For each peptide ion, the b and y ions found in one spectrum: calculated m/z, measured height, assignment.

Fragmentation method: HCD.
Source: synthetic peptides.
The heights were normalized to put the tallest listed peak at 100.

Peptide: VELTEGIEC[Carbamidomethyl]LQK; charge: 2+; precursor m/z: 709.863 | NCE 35
147.113: 32 y1
229.118: 100 b2
275.171: 10 y2
342.202: 8 b3
388.255: 10 y3
539.266: 4 y9^2
548.286: 28 y4
677.329: 22 y5
790.413: 7 y6
847.434: 41 y7
976.477: 25 y8
1077.525: 26 y9
1190.609: 14 y10

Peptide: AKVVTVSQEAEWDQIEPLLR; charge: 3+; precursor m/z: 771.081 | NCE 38
175.119: 51 y1
200.139: 25 b2
288.203: 11 y2
299.208: 10 b3
398.276: 4 b4
401.287: 6 y3
498.340: 100 y4
598.392: 10 b6
627.382: 54 y5
664.846: 6 b12^2
740.466: 37 y6
868.525: 35 y7
983.552: 38 y8
1142.605: 12 b11
1169.631: 16 y9
1298.674: 4 y10

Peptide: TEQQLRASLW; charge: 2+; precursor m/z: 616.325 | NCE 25
205.097: 100 y1
231.098: 42 b2
318.181: 32 y2
359.156: 14 b3
378.704: 2 b6^2
405.213: 3 y3
414.222: 5 b7^2
437.251: 1 y7^2
457.738: 18 b8^2
476.250: 6 y4
487.215: 11 b4
501.280: 30 y8^2
514.280: 12 b9^2
565.801: 3 y9^2
600.299: 7 b5
632.352: 32 y5
745.436: 24 y6
756.400: 14 b6
827.437: 9 b7
873.494: 30 y7
914.469: 29 b8
1001.553: 41 y8
1027.553: 72 b9
1130.595: 1 y9

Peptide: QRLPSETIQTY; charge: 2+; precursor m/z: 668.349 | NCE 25
182.081: 41 y1
283.129: 100 y2
285.167: 10 b2
356.193: 2 b6^2
398.251: 16 b3
406.717: 27 b7^2
411.187: 27 y3
463.259: 18 b8^2
495.304: 2 b4
524.271: 2 y4
527.288: 37 b9^2
577.812: 56 b10^2
582.336: 6 b5
625.319: 2 y5
711.378: 24 b6
812.426: 53 b7
925.510: 95 b8
938.447: 4 y8
1051.531: 2 y9
1053.569: 79 b9
1154.616: 6 b10
1207.632: 1 y10

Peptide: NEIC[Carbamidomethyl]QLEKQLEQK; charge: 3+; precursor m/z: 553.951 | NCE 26
147.113: 3 y1
244.093: 23 b2
259.153: 1 y4^2
275.171: 3 y2
357.177: 6 b3
387.229: 4 y6^2
404.214: 3 y3
451.751: 2 y7^2
508.293: 4 y8^2
517.298: 4 y4
572.322: 6 y9^2
645.357: 3 y5
652.337: 66 y10^2
708.879: 100 y11^2
773.401: 15 y12^2
902.494: 2 y7
1015.578: 1 y8
1143.637: 2 y9

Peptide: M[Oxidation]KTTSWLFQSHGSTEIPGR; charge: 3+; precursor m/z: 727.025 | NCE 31
175.119: 56 y1
276.138: 79 b2
329.193: 81 y3
377.185: 14 b3
442.277: 31 y4
477.244: 29 y9^2
520.760: 26 y10^2
571.320: 11 y5
658.323: 36 y12^2
714.865: 15 y13^2
759.400: 32 y7
807.905: 15 y14^2
816.421: 100 y8
851.421: 44 y15^2
864.428: 13 b7
901.945: 56 y16^2
952.469: 67 y17^2
953.480: 75 y9
1011.497: 11 b8
1040.512: 42 y10
1168.571: 13 y11
1315.639: 29 y12